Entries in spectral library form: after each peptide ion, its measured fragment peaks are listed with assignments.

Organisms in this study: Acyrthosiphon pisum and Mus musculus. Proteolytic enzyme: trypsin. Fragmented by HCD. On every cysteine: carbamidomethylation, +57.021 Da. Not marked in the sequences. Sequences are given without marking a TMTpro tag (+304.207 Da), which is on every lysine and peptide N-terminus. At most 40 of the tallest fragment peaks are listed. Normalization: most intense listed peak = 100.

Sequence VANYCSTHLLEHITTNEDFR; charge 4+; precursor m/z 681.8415
110.071 100 imm H
120.081 5 imm F
136.076 43 imm Y
175.119 9 y1
223.155 5 int. HL-CO
239.114 4 int. TH
251.150 6 int. HL
322.188 56 y2
326.146 4 int. STH
380.193 4 int. LEH
404.283 17 b1
475.320 16 b2
493.277 5 int. HLLE
577.628 5
589.363 41 b3
605.304 8
610.296 4 b8-H2O(2+)
610.797 6 b8-H2O(2+) 13C
619.302 18 b8(2+)
675.844 15 b9(2+)
676.345 17 b9(2+) 13C
724.432 4 a4
732.386 12 b10(2+)
732.887 16 b10(2+) 13C
752.426 13 b4
781.347 18 y6
783.412 4
796.907 25 b11(2+)
797.408 38 b11(2+) 13C
851.940 6
865.938 6
882.395 49 y7
995.480 13 y8
1082.529 4 b7-H2O
1100.538 10 b7
1132.539 7 y9
1261.581 5 y10
1262.585 6 y10 13C
1374.666 6 y11
1375.668 8 y11 13C
Probability: 0.99